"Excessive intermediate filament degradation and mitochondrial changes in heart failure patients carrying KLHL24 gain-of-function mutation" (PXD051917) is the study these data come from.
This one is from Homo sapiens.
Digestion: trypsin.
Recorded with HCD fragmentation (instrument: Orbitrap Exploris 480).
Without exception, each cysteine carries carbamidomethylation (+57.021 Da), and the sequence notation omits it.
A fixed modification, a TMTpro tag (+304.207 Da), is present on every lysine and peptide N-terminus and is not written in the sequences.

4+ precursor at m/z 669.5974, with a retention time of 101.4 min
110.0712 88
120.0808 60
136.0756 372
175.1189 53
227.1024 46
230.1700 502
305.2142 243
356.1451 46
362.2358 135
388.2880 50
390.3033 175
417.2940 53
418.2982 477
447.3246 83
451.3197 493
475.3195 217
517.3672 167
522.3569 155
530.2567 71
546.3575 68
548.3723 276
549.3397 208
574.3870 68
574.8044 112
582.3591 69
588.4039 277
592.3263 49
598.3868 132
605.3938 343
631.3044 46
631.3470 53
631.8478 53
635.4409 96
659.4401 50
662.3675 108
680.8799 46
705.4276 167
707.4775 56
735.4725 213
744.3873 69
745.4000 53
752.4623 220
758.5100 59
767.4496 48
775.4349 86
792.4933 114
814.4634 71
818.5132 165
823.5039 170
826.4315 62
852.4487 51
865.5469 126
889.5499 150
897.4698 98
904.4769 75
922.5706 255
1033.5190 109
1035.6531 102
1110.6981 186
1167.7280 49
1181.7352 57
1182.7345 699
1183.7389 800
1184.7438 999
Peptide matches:
* QYGTISHGIVEVDPMLTPEER (probable, 90%)
Chemical formula: C111[13C]7H188N28[15N]2O38S
Theoretical neutral mass: 2674.3597 Da
Mass error: +0.3 ppm
Bonds covered: 9 of 20
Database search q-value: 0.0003
Measured neutral mass: 2674.360 Da
Stretches of unproven order: Q1-G8, V12-D13, P14-M15, P18-E20
Fragment ions:
110.0712 88 H immonium
120.0808 60 unknown
136.0756 372 Y immonium
175.1189 53 y1
227.1024 46 unknown
230.1700 502 unknown
305.2142 243 tag ion
356.1451 46 unknown
362.2358 135 unknown
388.2880 50 unknown
390.3033 175 unknown
417.2940 53 unknown
418.2982 477 unknown
447.3246 83 unknown
451.3197 493 unknown
475.3195 217 unknown
517.3672 167 unknown
522.3569 155 unknown
530.2567 71 y4
546.3575 68 unknown
548.3723 276 unknown
549.3397 208 unknown
574.3870 68 unknown
574.8044 112 b8++
582.3591 69 unknown
588.4039 277 unknown
592.3263 49 unknown
598.3868 132 unknown
605.3938 343 unknown
631.3044 46 y5
631.3470 53 b9++
631.8478 53 b9++ 13C
635.4409 96 unknown
659.4401 50 unknown
662.3675 108 unknown
680.8799 46 b10++
705.4276 167 unknown
707.4775 56 unknown
735.4725 213 unknown
744.3873 69 y6
745.4000 53 b11++
752.4623 220 unknown
758.5100 59 unknown
767.4496 48 unknown
775.4349 86 unknown
792.4933 114 unknown
814.4634 71 unknown
818.5132 165 unknown
823.5039 170 unknown
826.4315 62 unknown
852.4487 51 b13++
865.5469 126 unknown
889.5499 150 unknown
897.4698 98 unknown
904.4769 75 unknown
922.5706 255 unknown
1033.5190 109 unknown
1035.6531 102 unknown
1110.6981 186 unknown
1167.7280 49 unknown
1181.7352 57 unknown
1182.7345 699 unknown
1183.7389 800 unknown
1184.7438 999 unknown